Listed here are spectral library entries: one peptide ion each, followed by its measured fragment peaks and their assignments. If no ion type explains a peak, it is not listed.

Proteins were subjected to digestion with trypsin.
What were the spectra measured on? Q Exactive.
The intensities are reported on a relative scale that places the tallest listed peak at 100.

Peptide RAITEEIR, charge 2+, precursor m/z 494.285
```
pic 102.055 / 5 [imm. E]
pic 112.087 / 8 [imm. R-NH3]
pic 158.093 / 8 [y_1-NH3]
pic 175.119 / 30 [y_1]
pic 211.119 / 5 [b_2-NH3]
pic 271.177 / 4 [y_2-NH3]
pic 288.203 / 37 [y_2]
pic 417.246 / 5 [y_3]
pic 543.327 / 6 [a_5]
pic 554.298 / 4 [b_5-NH3]
pic 571.321 / 13 [b_5]
pic 647.331 / 4 [y_5]
pic 672.370 / 23 [a_6]
pic 683.340 / 9 [b_6-NH3]
pic 700.365 / 29 [b_6]
pic 760.419 / 7 [y_6]
pic 831.460 / 12 [y_7]
pic 987.559 / 100 [p]
```
P(correct): 99%

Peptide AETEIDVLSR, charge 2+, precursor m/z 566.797
```
pic 102.056 / 35 [imm. E]
pic 173.092 / 70 [a_2]
pic 175.119 / 36 [y_1]
pic 201.087 / 65 [b_2]
pic 284.125 / 20 [b_3-H2O]
pic 375.235 / 23 [y_3]
pic 474.304 / 57 [y_4]
pic 589.331 / 90 [y_5]
pic 702.413 / 100 [y_6]
pic 831.456 / 45 [y_7]
pic 932.505 / 99 [y_8]
```
P(correct): 99%

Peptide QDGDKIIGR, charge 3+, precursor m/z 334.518
```
pic 101.072 / 8 [a_1]
pic 158.093 / 24 [y_1-NH3]
pic 175.120 / 54 [y_1]
pic 215.115 / 23 [y_2-NH3]
pic 226.083 / 10 [b_2-H2O]
pic 227.067 / 12 [b_2-NH3]
pic 232.141 / 62 [y_2]
pic 283.105 / 7 [b_3-H2O]
pic 328.198 / 7 [y_3-NH3]
pic 345.225 / 100 [y_3]
pic 398.131 / 17 [b_4-H2O]
pic 458.310 / 46 [y_4]
pic 526.227 / 5 [b_5-H2O]
pic 586.405 / 10 [y_5]
pic 640.296 / 5 [b_6-NH3]
```
P(correct): 99%

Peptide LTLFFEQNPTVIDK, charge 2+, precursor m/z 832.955
```
pic 101.071 / 26 [imm. Q]
pic 120.081 / 100 [imm. F]
pic 129.103 / 26 [y_1-H2O]
pic 147.113 / 29 [y_1]
pic 187.144 / 29 [a_2]
pic 197.129 / 51 [b_2-H2O]
pic 215.140 / 33 [b_2]
pic 262.140 / 23 [y_2]
pic 310.213 / 46 [b_3-H2O]
pic 375.224 / 19 [y_3]
pic 672.395 / 32 [y_6]
pic 786.430 / 11 [y_7]
pic 1191.614 / 12 [b_10]
```
P(correct): 99%